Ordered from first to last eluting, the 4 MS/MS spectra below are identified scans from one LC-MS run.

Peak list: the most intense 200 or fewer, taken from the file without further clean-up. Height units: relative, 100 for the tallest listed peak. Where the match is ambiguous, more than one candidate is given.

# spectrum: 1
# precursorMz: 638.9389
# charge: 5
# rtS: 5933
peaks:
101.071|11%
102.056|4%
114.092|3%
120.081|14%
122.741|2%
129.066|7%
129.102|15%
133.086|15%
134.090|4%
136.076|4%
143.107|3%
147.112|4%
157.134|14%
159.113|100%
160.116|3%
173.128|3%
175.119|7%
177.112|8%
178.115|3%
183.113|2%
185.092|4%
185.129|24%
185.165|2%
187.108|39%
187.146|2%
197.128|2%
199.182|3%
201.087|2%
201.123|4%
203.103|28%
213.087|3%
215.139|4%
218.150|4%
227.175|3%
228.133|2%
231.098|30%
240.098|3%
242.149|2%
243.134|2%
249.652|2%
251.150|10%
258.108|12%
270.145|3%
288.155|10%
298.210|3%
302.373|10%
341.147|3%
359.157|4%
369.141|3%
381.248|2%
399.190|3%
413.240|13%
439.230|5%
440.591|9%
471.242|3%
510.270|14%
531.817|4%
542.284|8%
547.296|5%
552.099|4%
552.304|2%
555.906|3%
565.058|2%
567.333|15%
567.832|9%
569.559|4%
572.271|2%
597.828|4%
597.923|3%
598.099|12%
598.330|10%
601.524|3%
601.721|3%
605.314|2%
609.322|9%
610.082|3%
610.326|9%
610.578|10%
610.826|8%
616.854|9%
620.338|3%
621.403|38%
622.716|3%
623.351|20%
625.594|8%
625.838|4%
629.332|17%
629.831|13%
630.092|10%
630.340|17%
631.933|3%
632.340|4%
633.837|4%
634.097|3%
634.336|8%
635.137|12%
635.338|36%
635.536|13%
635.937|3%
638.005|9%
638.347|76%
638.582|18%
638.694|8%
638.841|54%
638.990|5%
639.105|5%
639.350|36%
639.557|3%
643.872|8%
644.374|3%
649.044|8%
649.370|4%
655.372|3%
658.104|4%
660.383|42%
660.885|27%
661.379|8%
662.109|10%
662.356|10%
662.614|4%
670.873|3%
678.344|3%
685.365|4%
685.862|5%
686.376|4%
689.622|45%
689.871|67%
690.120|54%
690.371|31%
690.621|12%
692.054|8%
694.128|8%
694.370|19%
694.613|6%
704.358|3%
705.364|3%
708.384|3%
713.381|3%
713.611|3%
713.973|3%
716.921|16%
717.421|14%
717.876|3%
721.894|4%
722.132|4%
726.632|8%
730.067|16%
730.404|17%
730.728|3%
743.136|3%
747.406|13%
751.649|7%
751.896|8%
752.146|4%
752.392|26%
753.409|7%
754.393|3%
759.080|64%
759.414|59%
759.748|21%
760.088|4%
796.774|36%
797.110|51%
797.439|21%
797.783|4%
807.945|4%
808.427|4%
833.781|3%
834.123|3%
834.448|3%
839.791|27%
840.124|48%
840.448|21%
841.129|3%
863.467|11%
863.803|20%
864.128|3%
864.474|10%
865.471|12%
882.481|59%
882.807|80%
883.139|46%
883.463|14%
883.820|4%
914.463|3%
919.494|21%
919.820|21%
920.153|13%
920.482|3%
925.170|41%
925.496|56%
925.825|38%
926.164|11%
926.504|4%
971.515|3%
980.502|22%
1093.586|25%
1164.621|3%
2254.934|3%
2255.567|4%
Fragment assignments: 101.07 -> imm Q, 102.06 -> imm E, 136.08 -> imm Y, 159.11 -> a2, 160.12 -> a2 M+1, 175.12 -> y1, 187.11 -> b2, 228.13 -> int(VGA), 240.10 -> int(GAE-H2O), 258.11 -> int(GAE), 270.15 -> b3-H2O, 288.16 -> b3, 341.15 -> int(TEQ-H2O), 359.16 -> int(TEQ), 399.19 -> b4-H2O, 440.59 -> y12³⁺, 531.82 -> y9²⁺, 567.33 -> y10²⁺, 567.83 -> y10²⁺ M+1, 616.85 -> y11²⁺, 635.14 -> precursor-H2O⁵⁺, 635.34 -> precursor-NH3⁵⁺, 635.54 -> precursor-NH3⁵⁺ M+1, 649.04 -> y17³⁺, 660.38 -> y12²⁺, 660.89 -> y12²⁺ M+1, 692.05 -> y18³⁺, 716.92 -> y13²⁺, 717.42 -> y13²⁺ M+1, 730.07 -> y19³⁺, 730.40 -> y19³⁺ M+1, 759.08 -> y20³⁺, 759.41 -> y20³⁺ M+1, 759.75 -> y20³⁺ M+2, 760.09 -> y20³⁺ M+3, 796.77 -> y21³⁺, 797.11 -> y21³⁺ M+1, 797.44 -> y21³⁺ M+2, 839.79 -> y22³⁺, 840.12 -> y22³⁺ M+1, 863.47 -> y23³⁺, 863.80 -> y23³⁺ M+1, 882.48 -> y24³⁺, 925.17 -> y25³⁺, 925.50 -> y25³⁺ M+1, 925.83 -> y25³⁺ M+2, 926.16 -> y25³⁺ M+3
Top candidate: SVTEQGAELSNEERNLLSVAYKNVVGARR isolated at M+1, probability 0.90
Modified residues: none
Share of listed intensity explained: 40%
Taxon: Homo sapiens

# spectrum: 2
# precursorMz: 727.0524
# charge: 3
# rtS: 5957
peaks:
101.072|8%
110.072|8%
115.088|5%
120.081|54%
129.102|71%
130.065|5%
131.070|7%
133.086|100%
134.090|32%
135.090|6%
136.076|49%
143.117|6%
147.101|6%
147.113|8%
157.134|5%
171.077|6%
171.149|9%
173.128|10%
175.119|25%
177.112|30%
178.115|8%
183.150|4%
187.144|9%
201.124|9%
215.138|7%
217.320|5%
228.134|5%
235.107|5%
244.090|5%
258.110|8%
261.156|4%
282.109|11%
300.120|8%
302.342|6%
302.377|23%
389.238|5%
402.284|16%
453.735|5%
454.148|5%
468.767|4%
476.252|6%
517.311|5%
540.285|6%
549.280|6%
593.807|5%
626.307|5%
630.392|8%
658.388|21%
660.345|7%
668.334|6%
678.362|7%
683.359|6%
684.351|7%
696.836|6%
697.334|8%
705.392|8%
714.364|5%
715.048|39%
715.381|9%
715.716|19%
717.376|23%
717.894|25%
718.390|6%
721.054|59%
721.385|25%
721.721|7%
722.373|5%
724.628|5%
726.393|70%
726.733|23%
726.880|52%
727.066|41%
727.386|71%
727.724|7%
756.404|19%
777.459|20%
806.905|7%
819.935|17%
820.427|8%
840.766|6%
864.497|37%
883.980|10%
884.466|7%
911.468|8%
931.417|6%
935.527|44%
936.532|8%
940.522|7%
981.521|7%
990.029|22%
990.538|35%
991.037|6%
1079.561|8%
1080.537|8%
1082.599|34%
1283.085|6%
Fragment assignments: 101.07 -> imm Q, 120.08 -> imm F, 175.12 -> y1, 282.11 -> b2-H2O, 300.12 -> b2, 389.24 -> y6²⁺, 402.28 -> y3, 476.25 -> b8-H2O²⁺, 517.31 -> y4, 540.29 -> b9-H2O²⁺, 549.28 -> b9²⁺, 630.39 -> y5, 721.05 -> precursor-H2O³⁺, 721.39 -> precursor-H2O³⁺ M+1, 721.72 -> precursor-H2O³⁺ M+2, 777.46 -> y6, 819.94 -> y14²⁺, 864.50 -> y7, 883.98 -> y15²⁺, 935.53 -> y8, 936.53 -> y8 M+1, 940.52 -> y16²⁺, 1079.56 -> b9-H2O, 1080.54 -> b9-NH3, 1082.60 -> y9
Top candidate: [Acetyl]-EQIKSLNNQFASFIDKVR, probability 0.99
Modified residues: acetylation on the N-terminus
Share of listed intensity explained: 29%
Taxon: Homo sapiens

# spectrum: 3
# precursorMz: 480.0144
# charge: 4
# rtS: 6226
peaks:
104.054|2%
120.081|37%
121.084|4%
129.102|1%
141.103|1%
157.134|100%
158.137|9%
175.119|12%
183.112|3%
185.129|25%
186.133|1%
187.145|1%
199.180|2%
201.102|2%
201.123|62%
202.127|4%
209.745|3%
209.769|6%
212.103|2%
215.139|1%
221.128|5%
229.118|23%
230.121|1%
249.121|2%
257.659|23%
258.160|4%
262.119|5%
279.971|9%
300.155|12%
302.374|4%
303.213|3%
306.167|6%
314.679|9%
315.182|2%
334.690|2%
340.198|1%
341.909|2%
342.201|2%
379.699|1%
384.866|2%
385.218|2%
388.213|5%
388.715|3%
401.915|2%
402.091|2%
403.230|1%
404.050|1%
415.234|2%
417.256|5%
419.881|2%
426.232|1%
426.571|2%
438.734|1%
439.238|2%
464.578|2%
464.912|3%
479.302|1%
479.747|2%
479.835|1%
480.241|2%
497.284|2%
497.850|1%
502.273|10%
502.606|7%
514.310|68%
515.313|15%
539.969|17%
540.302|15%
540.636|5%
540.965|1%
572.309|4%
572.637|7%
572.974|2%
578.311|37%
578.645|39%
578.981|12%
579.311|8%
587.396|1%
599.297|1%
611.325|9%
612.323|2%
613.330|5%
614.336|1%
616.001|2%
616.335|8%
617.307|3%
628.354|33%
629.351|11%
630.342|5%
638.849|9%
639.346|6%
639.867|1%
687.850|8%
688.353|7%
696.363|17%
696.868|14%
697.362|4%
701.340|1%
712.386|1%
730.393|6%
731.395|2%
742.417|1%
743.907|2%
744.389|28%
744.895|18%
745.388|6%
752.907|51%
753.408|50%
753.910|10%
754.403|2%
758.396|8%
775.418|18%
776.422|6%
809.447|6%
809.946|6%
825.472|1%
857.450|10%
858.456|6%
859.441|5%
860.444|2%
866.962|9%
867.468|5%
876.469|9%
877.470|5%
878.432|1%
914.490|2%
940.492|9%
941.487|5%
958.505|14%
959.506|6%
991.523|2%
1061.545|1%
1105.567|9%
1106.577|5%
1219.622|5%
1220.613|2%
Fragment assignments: 104.05 -> imm M, 120.08 -> imm F, 121.08 -> imm F M+1, 157.13 -> a2, 158.14 -> a2 M+1, 175.12 -> y1, 185.13 -> b2, 186.13 -> b2 M+1, 187.15 -> int(LT-CO), 201.12 -> int(LD-CO), 202.13 -> int(LD-CO) M+1, 212.10 -> int(NP), 215.14 -> int(LT), 221.13 -> int(TF-CO), 229.12 -> int(LD), 230.12 -> int(LD) M+1, 249.12 -> int(TF), 257.66 -> y4²⁺, 258.16 -> y4²⁺ M+1, 262.12 -> int(FN), 300.16 -> b3, 303.21 -> y2, 306.17 -> y5-NH3²⁺, 314.68 -> y5²⁺, 315.18 -> y5²⁺ M+1, 340.20 -> int(PNK), 342.20 -> int(LDL), 379.70 -> y6-NH3²⁺, 385.22 -> int(LDR), 388.21 -> y6²⁺, 388.72 -> y6²⁺ M+1, 417.26 -> y3, 426.23 -> y10³⁺, 438.73 -> y7²⁺, 464.58 -> y11³⁺, 464.91 -> y11³⁺ M+1, 497.28 -> y4-NH3, 502.27 -> y12³⁺, 502.61 -> y12³⁺ M+1, 514.31 -> y4, 515.31 -> y4 M+1, 539.97 -> y13³⁺, 540.30 -> y13³⁺ M+1, 540.64 -> y13³⁺ M+2, 578.31 -> y14³⁺, 578.65 -> y14³⁺ M+1, 578.98 -> y14³⁺ M+2, 579.31 -> y14³⁺ M+3, 611.33 -> y5-NH3, 612.32 -> y5-NH3 M+1, 616.00 -> y15³⁺, 628.35 -> y5, 630.34 -> y10-NH3²⁺, 638.85 -> y10²⁺, 639.35 -> y10²⁺ M+1, 687.85 -> y11-NH3²⁺, 688.35 -> y11-NH3²⁺ M+1, 696.36 -> y11²⁺, 696.87 -> y11²⁺ M+1, 743.91 -> y12-H2O²⁺, 744.39 -> y12-NH3²⁺, 744.90 -> y12-NH3²⁺ M+1, 752.91 -> y12²⁺, 753.41 -> y12²⁺ M+1, 753.91 -> y12²⁺ M+2, 758.40 -> y6-NH3, 775.42 -> y6, 776.42 -> y6 M+1, 809.45 -> y13²⁺, 809.95 -> y13²⁺ M+1, 859.44 -> y7-NH3, 860.44 -> y7-NH3 M+1, 866.96 -> y14²⁺, 867.47 -> y14²⁺ M+1, 876.47 -> y7, 877.47 -> y7 M+1, 914.49 -> y15-H2O²⁺
Top candidate: ALDLLDRMLTFNPNKR, probability 0.99
Modified residues: none
Share of listed intensity explained: 82%
Taxon: Homo sapiens

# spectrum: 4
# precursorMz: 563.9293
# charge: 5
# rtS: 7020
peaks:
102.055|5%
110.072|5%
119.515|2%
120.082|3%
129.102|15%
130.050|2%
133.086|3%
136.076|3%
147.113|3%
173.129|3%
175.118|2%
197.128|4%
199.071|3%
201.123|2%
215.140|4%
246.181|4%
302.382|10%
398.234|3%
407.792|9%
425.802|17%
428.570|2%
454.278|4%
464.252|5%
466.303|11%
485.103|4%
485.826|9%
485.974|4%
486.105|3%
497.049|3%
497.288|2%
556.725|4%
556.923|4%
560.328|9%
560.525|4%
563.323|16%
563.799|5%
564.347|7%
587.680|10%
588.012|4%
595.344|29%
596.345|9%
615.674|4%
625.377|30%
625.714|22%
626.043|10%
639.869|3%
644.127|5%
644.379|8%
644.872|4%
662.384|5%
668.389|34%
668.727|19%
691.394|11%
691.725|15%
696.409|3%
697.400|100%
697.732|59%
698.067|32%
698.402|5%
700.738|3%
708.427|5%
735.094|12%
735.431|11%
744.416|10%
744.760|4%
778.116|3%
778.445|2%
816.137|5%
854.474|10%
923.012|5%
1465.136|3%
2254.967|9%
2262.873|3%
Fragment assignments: 102.06 -> a1, 110.07 -> imm H, 129.10 -> y1-H2O, 147.11 -> y1, 173.13 -> int(IS-CO), 201.12 -> int(IS), 215.14 -> a2, 246.18 -> y2, 398.23 -> b7-H2O²⁺, 454.28 -> y4, 466.30 -> b4-H2O, 560.33 -> precursor-H2O⁵⁺, 560.53 -> precursor-NH3⁵⁺, 587.68 -> y15³⁺, 588.01 -> y15³⁺ M+1, 595.34 -> b5-H2O, 596.35 -> b5-H2O M+1, 625.38 -> y16³⁺, 625.71 -> y16³⁺ M+1, 626.04 -> y16³⁺ M+2, 639.87 -> y11²⁺, 668.39 -> y17³⁺, 668.73 -> y17³⁺ M+1, 696.41 -> y6, 697.40 -> y18³⁺, 697.73 -> y18³⁺ M+1, 698.07 -> y18³⁺ M+2, 698.40 -> y18³⁺ M+3, 708.43 -> b6-H2O, 735.09 -> y19³⁺, 735.43 -> y19³⁺ M+1, 778.12 -> y20³⁺, 778.45 -> y20³⁺ M+1
Top candidate: EIKIEISELNRVIQRLQGEIAHVK, probability 0.90
Modified residues: none
Share of listed intensity explained: 67%
Taxon: Homo sapiens

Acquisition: The sample under study is from Homo sapiens. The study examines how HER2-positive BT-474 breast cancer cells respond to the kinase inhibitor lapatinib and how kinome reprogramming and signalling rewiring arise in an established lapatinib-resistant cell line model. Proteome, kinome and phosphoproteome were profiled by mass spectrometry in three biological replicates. BT-474 cell lysates digested; full proteome fractionated by hydrophilic strong anion exchange (24 fractions) and phosphopeptides enriched and fractionated (4 fractions); LC-MS/MS on a Q Exactive. Experimental condition: material: cultured breast cancer cells; fraction: 01. Enzyme used for proteolysis: trypsin. Fragmented using HCD.